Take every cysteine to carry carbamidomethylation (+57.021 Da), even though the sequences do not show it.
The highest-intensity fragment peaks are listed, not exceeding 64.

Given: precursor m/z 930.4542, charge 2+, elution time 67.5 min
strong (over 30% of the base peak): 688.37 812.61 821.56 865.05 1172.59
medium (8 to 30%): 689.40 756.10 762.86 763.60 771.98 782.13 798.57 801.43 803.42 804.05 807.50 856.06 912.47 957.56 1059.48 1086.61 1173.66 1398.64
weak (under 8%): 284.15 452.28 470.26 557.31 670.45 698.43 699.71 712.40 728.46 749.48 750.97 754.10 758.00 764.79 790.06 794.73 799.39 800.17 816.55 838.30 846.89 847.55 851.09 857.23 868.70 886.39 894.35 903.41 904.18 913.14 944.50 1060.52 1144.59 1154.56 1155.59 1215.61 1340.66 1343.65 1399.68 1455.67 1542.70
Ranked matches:
1) LDSSNQEERLPEGSVSL | very high
Elemental formula: C76H126N22O32
Theoretical neutral mass: 1858.8908 Da
Precursor error: +1.6 ppm
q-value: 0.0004
Protein match: Inter-alpha-trypsin inhibitor heavy chain H4 (ITIH4, Q14624)
Residues: 363-379
Protein's organism: Homo sapiens
Order not fixed by the main ion series: L1-D2, S3-N5, P11-E12, S16-L17
Peak assignments: b10 (1172.59), b15-H2O^2 (812.61), y7 (688.37), b15^2 (821.56), b16^2 or y16-H2O^2 (865.05), b14-H2O^2 (762.86), b10 iso1 (1173.66), b16-H2O^2 (856.06), b14^2 (771.98), b9 (1059.48), b12 (1398.64), y8 (801.43), y9 (957.56), y15-H2O^2 (807.50), y7 iso1 (689.40), y10 (1086.61), y15^2 (816.55), b8 (903.41), y11 (1215.61), y7-H2O (670.45), b14 (1542.70), b13 (1455.67), b10-NH3 (1155.59), b9 iso1 (1060.52), b12 iso1 (1399.68), b10-H2O (1154.56), b8-NH3 (886.39), a10 (1144.59), y12 (1343.65)

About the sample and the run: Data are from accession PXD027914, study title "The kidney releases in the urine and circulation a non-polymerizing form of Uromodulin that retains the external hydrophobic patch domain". The sample comes from Homo sapiens. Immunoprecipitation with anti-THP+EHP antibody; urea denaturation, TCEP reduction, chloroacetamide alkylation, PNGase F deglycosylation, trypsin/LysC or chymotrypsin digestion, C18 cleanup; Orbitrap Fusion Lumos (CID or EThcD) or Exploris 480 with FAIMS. Sample conditions: method: Orbitrap Fusion Lumos, chymotrypsin digest, CID. The protease used was chymotrypsin. Which fragmentation method? CID. MS2 resolution: low (0.5 m/z tolerance).